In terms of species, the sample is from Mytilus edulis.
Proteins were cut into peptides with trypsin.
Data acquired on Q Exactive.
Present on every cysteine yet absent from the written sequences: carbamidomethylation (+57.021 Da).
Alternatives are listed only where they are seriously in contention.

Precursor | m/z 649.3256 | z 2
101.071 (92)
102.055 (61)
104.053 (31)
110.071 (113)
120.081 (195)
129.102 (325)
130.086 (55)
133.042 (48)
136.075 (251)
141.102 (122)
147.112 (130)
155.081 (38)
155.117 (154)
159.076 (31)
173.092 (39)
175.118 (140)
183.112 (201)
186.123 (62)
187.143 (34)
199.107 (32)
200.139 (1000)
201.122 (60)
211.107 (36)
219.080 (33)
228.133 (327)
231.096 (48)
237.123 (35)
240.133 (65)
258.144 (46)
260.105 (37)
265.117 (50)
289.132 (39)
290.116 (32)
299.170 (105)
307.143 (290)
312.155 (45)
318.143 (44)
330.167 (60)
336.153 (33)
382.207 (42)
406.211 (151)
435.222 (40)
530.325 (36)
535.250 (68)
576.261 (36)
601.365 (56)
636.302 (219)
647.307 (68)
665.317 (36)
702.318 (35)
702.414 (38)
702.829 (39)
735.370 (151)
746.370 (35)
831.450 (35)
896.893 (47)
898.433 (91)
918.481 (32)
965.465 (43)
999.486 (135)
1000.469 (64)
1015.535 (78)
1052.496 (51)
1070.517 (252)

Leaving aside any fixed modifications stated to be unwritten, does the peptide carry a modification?
Negative.

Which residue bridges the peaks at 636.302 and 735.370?
The gap equals 99.068 and corresponds to valine (V), which has a residue mass of 99.068.

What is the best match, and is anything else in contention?
NIATYVTEVCK
Certainty: almost certain, 99%

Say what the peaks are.
imm. E	102.055
y1-18	129.102
y1-17	130.086
imm. C(cam)	133.042
imm. Y	136.075
y1	147.112
int AT-18	155.081
int AT	173.092
int VT-18	183.112
a2	200.139
int VT	201.122
b2-17	211.107
b2	228.133
int TE	231.096
int TY-28	237.123
int VC	260.105
int TY	265.117
y2-18	289.132
y2-17	290.116
b3	299.170
y2	307.143
int VTE-18	312.155
int ATY-18	318.143
int VTE	330.167
int ATY	336.153
b4-18	382.207
y3	406.211
int ATYV	435.222
y4	535.250
y5	636.302
y6	735.370
b7-17	746.370
y7	898.433
y8	999.486
y9	1070.517

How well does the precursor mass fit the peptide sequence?
The error is -1.3 ppm relative to the theoretical m/z of 649.3265.

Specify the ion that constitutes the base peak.
What appears at m/z 200.139 is a2, namely the first 2 residues (NI), charge 1+, minus CO.

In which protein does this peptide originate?
peptidylprolyl isomerase (MEDL_14787, A0A8S3QSY8), residues 139 to 149.

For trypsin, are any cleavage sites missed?
None present.